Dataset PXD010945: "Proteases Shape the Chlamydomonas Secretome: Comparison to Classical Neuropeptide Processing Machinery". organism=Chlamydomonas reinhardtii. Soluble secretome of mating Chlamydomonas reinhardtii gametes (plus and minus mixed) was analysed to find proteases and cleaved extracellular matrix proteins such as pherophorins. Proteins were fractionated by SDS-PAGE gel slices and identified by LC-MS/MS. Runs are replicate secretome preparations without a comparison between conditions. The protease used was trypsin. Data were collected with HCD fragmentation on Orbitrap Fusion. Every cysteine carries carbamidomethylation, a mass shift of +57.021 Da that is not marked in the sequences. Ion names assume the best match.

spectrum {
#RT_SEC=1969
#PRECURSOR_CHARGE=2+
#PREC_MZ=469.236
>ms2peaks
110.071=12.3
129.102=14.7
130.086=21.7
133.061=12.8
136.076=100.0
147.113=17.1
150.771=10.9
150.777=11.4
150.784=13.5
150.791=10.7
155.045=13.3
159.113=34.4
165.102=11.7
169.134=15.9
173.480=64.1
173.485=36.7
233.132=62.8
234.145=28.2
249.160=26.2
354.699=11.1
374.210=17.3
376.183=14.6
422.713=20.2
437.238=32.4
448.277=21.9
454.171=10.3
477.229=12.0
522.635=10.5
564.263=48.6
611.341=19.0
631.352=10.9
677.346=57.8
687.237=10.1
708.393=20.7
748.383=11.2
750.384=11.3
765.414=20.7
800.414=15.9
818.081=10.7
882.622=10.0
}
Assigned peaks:
147.113 y1 +K
376.183 y3 +ND
477.229 y4 +T
564.263 y5 +S
677.346 y6 +L
374.210 b3 +M[Oxidation]LL
129.102 y1-18
130.086 y1-17
233.132 a2
437.238 prec-64^2
Leading candidate: M[Oxidation]LLSTNDK, probability 99%
Explained intensity: 33% | Cleavages seen: 5 of 7 | Organism: Chlamydomonas reinhardtii | Measured neutral mass: 936.457 Da | Order not shown by the fragments: M1-L2, N6-D7